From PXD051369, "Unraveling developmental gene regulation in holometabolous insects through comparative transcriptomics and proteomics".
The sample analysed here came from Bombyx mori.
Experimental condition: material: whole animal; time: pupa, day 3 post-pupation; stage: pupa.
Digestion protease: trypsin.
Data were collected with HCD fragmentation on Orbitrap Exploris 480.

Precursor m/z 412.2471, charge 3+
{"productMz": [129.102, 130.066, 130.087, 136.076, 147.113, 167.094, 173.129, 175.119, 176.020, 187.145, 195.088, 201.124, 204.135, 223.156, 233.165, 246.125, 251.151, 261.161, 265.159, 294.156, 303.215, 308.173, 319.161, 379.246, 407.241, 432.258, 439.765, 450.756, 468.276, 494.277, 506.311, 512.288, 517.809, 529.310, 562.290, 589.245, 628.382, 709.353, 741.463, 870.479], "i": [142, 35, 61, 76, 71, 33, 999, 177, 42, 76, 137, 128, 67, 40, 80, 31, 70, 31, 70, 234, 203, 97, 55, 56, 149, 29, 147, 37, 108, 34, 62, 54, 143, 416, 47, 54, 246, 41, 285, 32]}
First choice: SIVGHLVPEKR
Probability correct: 0.99
Modified residues: none; Precursor mass error: +0.1 ppm; Intensity explained: 78%; Bonds covered: 9 of 10; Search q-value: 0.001; Precursor neutral mass: 1233.719 Da
Peak assignments:
internal GH-CO	167.09
a2	173.13
y1	175.12
internal GH	195.09
b2	201.12
internal HL-CO	223.16
internal HL	251.15
y4 2+	265.16
internal VGH	294.16
y2	303.22
internal GHL	308.17
internal IVGH	407.24
y3	432.26
y7 2+	439.77
y8 2+	468.28
b5	494.28
y4-NH3	512.29
y9 2+	517.81
y4	529.31
y5	628.38
y6	741.46